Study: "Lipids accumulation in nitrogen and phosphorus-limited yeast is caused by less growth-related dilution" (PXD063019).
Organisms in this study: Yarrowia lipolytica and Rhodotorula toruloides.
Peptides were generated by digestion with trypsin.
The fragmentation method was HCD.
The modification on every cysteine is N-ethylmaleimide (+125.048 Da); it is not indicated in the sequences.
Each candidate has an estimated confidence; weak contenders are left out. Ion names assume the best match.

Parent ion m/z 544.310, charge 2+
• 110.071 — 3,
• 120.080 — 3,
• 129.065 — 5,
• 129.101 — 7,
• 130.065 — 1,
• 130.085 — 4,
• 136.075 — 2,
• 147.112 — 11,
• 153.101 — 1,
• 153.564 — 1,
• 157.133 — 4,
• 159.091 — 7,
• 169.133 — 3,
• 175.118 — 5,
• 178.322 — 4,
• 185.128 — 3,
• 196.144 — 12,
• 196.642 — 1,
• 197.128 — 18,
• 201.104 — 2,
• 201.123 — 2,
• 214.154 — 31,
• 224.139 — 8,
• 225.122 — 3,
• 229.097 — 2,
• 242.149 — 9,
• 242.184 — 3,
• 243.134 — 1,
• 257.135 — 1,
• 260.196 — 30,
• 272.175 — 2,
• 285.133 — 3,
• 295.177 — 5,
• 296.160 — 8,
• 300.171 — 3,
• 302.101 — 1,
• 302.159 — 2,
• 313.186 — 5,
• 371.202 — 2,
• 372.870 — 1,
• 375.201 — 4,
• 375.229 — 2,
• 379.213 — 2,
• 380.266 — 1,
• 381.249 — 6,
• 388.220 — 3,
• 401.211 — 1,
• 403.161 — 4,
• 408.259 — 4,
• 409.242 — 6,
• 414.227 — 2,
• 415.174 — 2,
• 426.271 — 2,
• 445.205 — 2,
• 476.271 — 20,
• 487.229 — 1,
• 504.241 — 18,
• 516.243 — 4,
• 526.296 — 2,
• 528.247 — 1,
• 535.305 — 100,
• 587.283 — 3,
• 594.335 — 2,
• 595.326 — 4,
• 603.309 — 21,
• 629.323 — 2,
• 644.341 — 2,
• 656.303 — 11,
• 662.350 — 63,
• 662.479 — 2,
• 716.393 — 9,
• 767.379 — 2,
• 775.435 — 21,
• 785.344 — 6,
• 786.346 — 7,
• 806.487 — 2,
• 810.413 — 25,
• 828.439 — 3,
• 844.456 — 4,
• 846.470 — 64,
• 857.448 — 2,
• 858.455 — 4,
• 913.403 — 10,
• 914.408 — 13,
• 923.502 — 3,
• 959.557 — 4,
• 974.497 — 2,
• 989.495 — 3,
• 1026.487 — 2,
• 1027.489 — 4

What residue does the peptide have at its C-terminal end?
Lysine, written K.

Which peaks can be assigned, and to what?
147.112 [y1 +K], 260.196 [y2 +I], 476.271 [y4 +TD], 662.350 [y5 +W], 775.435 [y6 +L], 388.220 [y6++], 846.470 [y7 +A], 959.557 [y8 +I], 242.149 [b2 +QI], 313.186 [b3 +A], 426.271 [b4 +L], 129.101 [y1-H2O], 130.085 [y1-NH3], 242.184 [y2-H2O], 644.341 [y5-H2O], 379.213 [y6-H2O++], 224.139 [b2-H2O], 225.122 [b2-NH3], 295.177 [b3-H2O], 296.160 [b3-NH3], 408.259 [b4-H2O], 409.242 [b4-NH3], 594.335 [b5-H2O], 595.326 [b5-NH3], 810.413 [b7-H2O], 923.502 [b8-H2O], 214.154 [a2], 535.305 [p-H2O++], 157.133 [internal-IA-CO], 185.128 [internal-IA], 272.175 [internal-LW-CO], 300.171 [internal-LW], 403.161 [internal-WTD], 516.243 [internal-LWTD], 159.091 [Imm-W]

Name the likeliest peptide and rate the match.
QIALWTDIK
Estimated confidence: almost certain

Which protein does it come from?
Adenosylhomocysteinase (AAT19DRAFT_12912, A0A2T0AD12, Rhodotorula toruloides), residues 380 to 388 (shared; other genes: 2).

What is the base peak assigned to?
The annotation at m/z 535.305 is p-H2O++, which stands for the whole peptide after loss of water.

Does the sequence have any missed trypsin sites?
There are none.

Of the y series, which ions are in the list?
y1, y2, y4, y5, y6, y7 and y8.